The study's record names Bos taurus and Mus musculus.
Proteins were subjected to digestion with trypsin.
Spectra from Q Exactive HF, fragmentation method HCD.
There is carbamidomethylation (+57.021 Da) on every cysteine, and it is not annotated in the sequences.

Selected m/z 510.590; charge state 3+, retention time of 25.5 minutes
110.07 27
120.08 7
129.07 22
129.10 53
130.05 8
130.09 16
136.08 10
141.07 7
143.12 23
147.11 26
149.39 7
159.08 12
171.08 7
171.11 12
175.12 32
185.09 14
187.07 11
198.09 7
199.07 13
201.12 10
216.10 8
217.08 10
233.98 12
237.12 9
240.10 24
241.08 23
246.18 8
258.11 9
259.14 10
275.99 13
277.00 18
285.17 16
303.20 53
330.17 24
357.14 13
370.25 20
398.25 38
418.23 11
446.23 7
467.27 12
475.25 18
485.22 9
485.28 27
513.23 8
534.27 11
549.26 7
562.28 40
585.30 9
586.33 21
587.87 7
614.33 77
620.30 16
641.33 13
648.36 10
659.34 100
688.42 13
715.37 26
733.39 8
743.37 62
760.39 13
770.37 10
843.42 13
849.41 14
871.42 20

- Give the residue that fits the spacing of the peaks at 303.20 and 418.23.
  gap=115.03; residue=asparagine (N) with deamidation; residue mass=115.03

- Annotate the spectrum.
  129.10: y1-H2O
130.09: y1-NH3
147.11: y1
185.09: internal PS
199.07: internal SE-H2O
201.12: internal LS
217.08: internal SE
240.10: internal EQ-H2O
246.18: y2
258.11: internal EQ
285.17: b2
303.20: y3
330.17: y7++
357.14: internal PSGN(+0.98)
370.25: a3
398.25: b3
418.23: y4
467.27: b4-H2O
475.25: y5
485.28: b4
513.23: internal PSGN(+0.98)GV
562.28: y6
614.33: b5
641.33: y7-H2O
659.34: y7
715.37: a6
743.37: b6
770.37: y8-NH3
871.42: b7

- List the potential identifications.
  1. RQLSEEQPSGN(+0.98)GVK (firm, 99%)

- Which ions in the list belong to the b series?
  b2, b3, b4, b5, b6 and b7.

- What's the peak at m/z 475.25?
  m/z 475.25 represents y5, namely the last 5 residues (GNGVK), charge 1+.

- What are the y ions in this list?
  y1, y2, y3, y4, y5, y6 and y7.